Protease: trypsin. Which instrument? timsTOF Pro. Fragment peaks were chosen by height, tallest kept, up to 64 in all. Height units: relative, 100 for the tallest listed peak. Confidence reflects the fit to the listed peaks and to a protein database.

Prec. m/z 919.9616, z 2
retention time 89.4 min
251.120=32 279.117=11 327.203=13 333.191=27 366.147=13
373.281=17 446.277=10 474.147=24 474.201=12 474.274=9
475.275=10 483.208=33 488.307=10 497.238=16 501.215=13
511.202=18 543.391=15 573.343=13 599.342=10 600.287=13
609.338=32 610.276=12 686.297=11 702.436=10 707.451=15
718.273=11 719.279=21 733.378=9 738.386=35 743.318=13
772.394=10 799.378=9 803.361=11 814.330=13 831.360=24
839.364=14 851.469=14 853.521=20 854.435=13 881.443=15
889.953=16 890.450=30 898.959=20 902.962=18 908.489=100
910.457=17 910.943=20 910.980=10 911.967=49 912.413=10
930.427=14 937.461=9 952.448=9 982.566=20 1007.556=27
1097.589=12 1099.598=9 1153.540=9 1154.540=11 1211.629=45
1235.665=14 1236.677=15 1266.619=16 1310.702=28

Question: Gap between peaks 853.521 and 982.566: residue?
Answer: Difference 129.045, in line with glutamate (E) (residue mass 129.043).

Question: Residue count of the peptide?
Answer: Length: 15 residues.

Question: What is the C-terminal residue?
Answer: That is lysine (K).

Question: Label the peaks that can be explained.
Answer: a2 (251.12), b2 (279.12), b3 (366.15), y3 (373.28), FSYV internal (497.24), b4-H2O (511.20), y5 (543.39), b5-H2O (610.28), y13-NH3++ (772.39), y7 (853.52), y14++ (854.44), y8 (982.57), y9 (1097.59), y10 (1211.63), y11 (1310.70)

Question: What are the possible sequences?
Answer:
* MFSYVNDEFYGLLIK, very high
Apparently also in the isolation window: LMNDEDLVGIEYLWK [z=2] - y2 (333.19), y3 (446.28), b4 (474.20), y4 (609.34), b6 (718.27), y5 (738.39), b7 (831.36), y6 (851.47), y7 (908.49), b8 (930.43), y8 (1007.56), y10 (1235.67)